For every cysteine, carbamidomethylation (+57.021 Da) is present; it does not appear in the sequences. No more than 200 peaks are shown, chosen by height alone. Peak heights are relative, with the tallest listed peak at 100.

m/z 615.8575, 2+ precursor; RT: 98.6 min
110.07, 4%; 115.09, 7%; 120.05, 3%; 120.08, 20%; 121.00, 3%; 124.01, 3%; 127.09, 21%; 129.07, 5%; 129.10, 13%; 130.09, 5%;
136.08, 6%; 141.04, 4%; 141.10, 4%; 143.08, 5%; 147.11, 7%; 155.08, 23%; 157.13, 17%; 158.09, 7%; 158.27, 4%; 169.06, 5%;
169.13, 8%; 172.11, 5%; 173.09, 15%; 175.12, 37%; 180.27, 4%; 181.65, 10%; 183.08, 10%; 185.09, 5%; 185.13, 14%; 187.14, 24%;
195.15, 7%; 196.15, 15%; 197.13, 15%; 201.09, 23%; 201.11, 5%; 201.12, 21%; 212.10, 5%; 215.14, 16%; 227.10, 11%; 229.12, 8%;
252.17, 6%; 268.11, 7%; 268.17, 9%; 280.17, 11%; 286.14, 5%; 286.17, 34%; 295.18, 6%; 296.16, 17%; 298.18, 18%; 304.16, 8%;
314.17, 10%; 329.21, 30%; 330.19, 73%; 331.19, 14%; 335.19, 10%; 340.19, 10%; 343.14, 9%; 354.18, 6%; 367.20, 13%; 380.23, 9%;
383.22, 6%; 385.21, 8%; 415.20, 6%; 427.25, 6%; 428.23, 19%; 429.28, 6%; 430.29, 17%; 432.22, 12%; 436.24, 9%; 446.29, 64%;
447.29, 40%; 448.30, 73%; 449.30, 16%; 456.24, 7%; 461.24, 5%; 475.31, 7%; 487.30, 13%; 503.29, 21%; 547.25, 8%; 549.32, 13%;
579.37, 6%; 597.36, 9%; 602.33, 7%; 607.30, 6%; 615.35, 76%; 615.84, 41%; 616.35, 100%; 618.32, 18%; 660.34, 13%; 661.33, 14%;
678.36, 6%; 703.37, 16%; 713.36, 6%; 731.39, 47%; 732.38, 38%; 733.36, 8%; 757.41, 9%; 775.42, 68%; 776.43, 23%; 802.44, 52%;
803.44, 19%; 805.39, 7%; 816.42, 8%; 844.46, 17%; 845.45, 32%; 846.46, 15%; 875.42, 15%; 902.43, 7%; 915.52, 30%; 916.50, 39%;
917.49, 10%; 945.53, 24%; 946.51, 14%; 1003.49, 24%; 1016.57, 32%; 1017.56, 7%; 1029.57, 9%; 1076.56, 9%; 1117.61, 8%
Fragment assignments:
- y1-NH3, 158.09
- y1, 175.12
- a2, 187.14
- b2-H2O, 197.13
- b2, 215.14
- b3-H2O, 298.18
- y4, 503.29
- y5, 618.32
- y6, 731.39
- y7, 802.44
- y7 isotope, 803.44
- y8, 915.52
- y9, 1016.57
- y10, 1117.61
Match: ITTLALDQSLR (prob. 0.99)
Precursor mass error: +2.0 ppm; Matched intensity: 17%; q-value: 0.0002; Species: Mycobacterium tuberculosis; Precursor neutral mass: 1229.700 Da

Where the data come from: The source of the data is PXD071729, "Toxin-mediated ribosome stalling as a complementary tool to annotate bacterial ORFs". The sample was taken from Mycobacterium tuberculosis H37Rv. The digestion used trypsin. Acquired on Orbitrap Eclipse.